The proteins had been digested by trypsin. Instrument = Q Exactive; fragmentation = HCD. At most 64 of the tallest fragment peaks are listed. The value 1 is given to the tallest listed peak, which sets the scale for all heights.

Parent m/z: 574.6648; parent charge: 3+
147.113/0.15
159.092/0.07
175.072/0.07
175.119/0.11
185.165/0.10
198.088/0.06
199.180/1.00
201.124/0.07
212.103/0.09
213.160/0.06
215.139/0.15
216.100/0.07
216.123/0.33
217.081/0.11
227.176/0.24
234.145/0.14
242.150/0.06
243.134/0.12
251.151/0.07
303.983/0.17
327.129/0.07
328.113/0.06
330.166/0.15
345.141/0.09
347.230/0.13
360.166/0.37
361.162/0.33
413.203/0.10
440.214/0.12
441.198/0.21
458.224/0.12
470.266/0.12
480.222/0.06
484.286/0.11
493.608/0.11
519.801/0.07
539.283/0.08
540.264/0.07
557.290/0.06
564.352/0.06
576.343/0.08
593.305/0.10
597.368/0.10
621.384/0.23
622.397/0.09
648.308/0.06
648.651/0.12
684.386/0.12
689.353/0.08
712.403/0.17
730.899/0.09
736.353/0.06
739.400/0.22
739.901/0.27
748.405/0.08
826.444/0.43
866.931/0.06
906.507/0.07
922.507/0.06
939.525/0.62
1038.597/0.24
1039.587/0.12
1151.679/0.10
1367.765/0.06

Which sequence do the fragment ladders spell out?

Precursor (3+) at m/z 574.6648: neutral mass 1720.973 Da.

y series, C-terminal end first, starting from the mass of water plus a proton (19.018):
y1 147.113: +128.095 = K
y2 234.145: +87.032 = S
y3 347.230: +113.085 = L/I
y4 484.286: +137.056 = H
y5 597.368: +113.082 = L/I
y6 712.403: +115.035 = D
y7 826.444: +114.041 = N
y8 939.525: +113.081 = L/I
y9 1038.597: +99.072 = V
y10 1151.679: +113.082 = L/I
y12 1367.765: +216.086 = a gap that could be D + T, or E + S
MH+ - last y ion: 354.21 = an unassigned stretch

b ladder (N-terminus first), start = proton (1.007):
b2 227.176: +226.169 = a gap consistent with L/I + L/I
b 684.386: +457.210 = an unassigned stretch

Joining the ladders at b 227.176 and y 1367.765: 128.05 = Q

Combined: <gap 226.169>Q<gap 216.086>LVLNDLHLSK. These steps give only the mass of each gap. I and L are not distinguished.

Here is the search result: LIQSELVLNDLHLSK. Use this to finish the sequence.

LI weighs 226.168, for the gap of 226.169.
SE weighs 216.075, for the gap of 216.086.
Its calculated mass is 1720.972 Da, and the precursor gives 1720.973.

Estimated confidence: confident
Labelled peaks:
  147.113 y1
  234.145 y2
  347.230 y3
  484.286 y4
  597.368 y5
  712.403 y6
  826.444 y7
  939.525 y8
  470.266 y8++
  1038.597 y9
  519.801 y9++
  1151.679 y10
  576.343 y10++
  1367.765 y12
  748.405 y13++
  227.176 b2
  684.386 b6
  922.507 y8-NH3
  739.400 y13-H2O++
  739.901 y13-NH3++
  199.180 a2
  185.165 int(LV-CO)
  198.088 int(QS-H2O)
  201.124 int(LS)
  213.160 int(LV)
  215.139 int(EL-CO)
  216.100 int(QS)
  217.081 int(SE)
  242.150 int(IQ)
  243.134 int(EL)
  251.151 int(LH)
  327.129 int(QSE-H2O)
  330.166 int(SEL)
  345.141 int(QSE)
  458.224 int(IQSE)
  480.222 int(NDLH)